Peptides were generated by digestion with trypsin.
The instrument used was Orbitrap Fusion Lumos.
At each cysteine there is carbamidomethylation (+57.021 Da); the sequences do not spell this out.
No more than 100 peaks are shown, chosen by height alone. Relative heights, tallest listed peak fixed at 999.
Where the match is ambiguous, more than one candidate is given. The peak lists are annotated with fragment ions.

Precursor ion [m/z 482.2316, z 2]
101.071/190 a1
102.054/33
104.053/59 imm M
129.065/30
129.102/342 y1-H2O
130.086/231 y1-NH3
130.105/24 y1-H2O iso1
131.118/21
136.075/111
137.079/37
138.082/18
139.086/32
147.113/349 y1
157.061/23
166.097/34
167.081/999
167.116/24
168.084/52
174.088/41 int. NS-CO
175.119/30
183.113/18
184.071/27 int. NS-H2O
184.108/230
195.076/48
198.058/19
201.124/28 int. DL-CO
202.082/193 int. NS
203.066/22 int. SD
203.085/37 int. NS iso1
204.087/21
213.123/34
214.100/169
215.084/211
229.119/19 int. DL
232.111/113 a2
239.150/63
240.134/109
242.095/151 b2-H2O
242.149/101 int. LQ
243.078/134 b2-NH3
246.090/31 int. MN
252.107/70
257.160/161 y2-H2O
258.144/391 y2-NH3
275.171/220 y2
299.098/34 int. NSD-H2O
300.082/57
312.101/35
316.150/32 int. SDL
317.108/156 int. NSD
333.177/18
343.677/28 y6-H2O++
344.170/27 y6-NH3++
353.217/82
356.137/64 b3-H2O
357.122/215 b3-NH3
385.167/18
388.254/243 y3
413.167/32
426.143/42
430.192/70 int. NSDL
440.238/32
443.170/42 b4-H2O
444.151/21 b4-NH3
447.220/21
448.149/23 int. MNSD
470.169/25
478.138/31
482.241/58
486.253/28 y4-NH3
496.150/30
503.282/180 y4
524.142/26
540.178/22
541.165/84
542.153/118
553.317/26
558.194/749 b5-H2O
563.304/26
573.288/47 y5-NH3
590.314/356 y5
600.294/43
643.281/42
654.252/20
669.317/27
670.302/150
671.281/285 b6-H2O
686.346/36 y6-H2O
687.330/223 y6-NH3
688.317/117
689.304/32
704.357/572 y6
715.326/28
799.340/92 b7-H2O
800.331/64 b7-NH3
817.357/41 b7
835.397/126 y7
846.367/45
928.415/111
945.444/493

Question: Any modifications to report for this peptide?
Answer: Nope.

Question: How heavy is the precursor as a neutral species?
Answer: By the relation M = (m/z − 1.00728) × 2, M is 962.449 Da.

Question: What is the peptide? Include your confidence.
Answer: QMNSDLQK
Confidence in the match: confident